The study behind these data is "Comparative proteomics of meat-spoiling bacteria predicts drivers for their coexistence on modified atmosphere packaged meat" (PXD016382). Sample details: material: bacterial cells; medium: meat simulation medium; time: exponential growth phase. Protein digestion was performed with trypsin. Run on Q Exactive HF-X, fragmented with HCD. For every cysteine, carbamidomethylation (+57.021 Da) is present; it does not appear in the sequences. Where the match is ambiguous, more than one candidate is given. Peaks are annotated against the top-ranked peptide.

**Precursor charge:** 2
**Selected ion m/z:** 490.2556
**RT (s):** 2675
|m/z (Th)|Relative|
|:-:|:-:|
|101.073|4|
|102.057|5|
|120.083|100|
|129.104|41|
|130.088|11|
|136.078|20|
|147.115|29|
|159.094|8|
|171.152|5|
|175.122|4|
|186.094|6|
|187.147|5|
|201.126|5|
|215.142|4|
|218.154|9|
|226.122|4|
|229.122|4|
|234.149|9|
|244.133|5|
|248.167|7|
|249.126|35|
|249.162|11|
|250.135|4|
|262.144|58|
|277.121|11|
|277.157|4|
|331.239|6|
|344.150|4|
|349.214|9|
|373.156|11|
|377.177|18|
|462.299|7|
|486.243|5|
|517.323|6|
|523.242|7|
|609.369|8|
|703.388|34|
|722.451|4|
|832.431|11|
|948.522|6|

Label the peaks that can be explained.
147.115	y1+
218.154	y2+
331.239	y3+
517.323	y4+
703.388	y6+
832.431	y7+
277.121	b2+
129.104	y1-H2O+
130.088	y1-NH3+
201.126	y2-NH3+
249.126	a2+
373.156	internal GEW
486.243	internal GEWL
102.057	immonium E
120.083	immonium F
159.094	immonium W

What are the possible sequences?
FEGEWLAK (firm, 99%)
Likely also present: EELFITTK (2+, m/z 490.78): y2+ 248.167, y3+ 349.214, y4+ 462.299, y5+ 609.369, y6+ 722.451